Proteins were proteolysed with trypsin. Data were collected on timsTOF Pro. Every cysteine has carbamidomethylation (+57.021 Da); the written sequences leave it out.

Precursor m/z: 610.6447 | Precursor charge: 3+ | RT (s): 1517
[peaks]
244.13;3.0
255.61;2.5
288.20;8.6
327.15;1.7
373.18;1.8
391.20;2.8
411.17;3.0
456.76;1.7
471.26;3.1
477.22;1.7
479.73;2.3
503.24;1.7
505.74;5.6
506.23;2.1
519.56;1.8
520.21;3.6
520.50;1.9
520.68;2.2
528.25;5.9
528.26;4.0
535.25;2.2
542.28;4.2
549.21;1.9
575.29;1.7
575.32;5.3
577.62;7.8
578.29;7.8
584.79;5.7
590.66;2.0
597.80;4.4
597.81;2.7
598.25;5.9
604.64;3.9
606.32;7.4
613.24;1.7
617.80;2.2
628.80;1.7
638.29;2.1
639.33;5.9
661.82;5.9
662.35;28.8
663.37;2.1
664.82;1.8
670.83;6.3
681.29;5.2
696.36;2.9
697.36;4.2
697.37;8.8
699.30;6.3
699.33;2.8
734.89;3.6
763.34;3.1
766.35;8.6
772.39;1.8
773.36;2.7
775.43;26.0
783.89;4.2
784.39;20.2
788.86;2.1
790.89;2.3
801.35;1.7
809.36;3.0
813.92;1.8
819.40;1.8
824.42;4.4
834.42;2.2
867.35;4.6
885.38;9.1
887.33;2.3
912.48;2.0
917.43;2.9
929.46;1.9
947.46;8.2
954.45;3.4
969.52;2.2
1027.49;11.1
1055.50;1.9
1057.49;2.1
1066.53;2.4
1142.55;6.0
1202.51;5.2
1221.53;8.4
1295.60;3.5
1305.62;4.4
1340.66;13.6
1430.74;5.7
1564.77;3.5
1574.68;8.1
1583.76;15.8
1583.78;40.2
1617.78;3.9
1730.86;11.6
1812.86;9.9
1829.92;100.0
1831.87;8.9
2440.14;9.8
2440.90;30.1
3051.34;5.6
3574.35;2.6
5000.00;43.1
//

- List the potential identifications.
  VFDKEQNGHISSAELR - 99%

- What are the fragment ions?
  288.20: y2+, 373.18: int. DKE, 391.20: int. FDK, 456.76: y8++, 471.26: y4-NH3+, 528.25: b9++, 542.28: y10++, 575.32: y5+, 577.62: y15+++, 584.79: b10++, 597.80: y11-NH3++, 604.64: p-H2O+++, 606.32: y11++, 661.82: y12-H2O++, 662.35: y6+, 670.83: y12++, 734.89: y13++, 763.34: b14-NH3++, 775.43: y7+, 783.89: y14-NH3++, 819.40: b15-H2O++, 912.48: y8+, 969.52: y9+, 1055.50: b9+, 1066.53: y10-NH3+, 1340.66: y12+, 1583.78: y14+, 1730.86: y15+, 1829.92: p+